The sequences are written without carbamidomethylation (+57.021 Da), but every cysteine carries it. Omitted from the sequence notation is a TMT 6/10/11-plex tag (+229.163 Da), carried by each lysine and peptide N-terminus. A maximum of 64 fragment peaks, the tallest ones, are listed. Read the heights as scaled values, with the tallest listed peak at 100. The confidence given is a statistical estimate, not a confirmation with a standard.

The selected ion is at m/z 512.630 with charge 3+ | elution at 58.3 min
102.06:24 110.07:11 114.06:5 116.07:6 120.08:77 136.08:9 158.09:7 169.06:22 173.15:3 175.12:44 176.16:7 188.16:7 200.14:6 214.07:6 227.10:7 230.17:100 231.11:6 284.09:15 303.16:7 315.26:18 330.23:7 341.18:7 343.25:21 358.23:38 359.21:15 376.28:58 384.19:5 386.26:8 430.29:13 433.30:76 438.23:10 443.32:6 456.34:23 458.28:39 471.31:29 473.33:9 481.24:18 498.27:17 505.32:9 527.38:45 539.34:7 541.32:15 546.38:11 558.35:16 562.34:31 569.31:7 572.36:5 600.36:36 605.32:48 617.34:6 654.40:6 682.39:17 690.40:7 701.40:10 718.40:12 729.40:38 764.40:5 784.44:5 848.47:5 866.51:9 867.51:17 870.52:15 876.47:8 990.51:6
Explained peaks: 102.06 imm. E, 120.08 imm. F, 230.17 tag ion, 330.23 a1, 358.23 b1, 376.28 y1, 433.30 y2, 443.32 a2, 471.31 b2, 546.38 y3, 572.36 a3, 600.36 b3, 701.40 a4, 729.40 b4, 848.47 a5, 876.47 b5, 990.51 b6
Peptide candidates:
  QIEEFNIGK | 0.90
Modified residues: only the fixed ones

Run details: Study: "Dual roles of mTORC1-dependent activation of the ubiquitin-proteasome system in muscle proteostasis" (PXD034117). The origin of the sample is Mus musculus. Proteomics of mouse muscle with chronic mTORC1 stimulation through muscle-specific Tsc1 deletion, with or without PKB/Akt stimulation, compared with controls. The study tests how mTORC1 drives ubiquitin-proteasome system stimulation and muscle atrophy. Sample conditions: material: skeletal muscle. Digestion: trypsin. The data come from Q Exactive HF.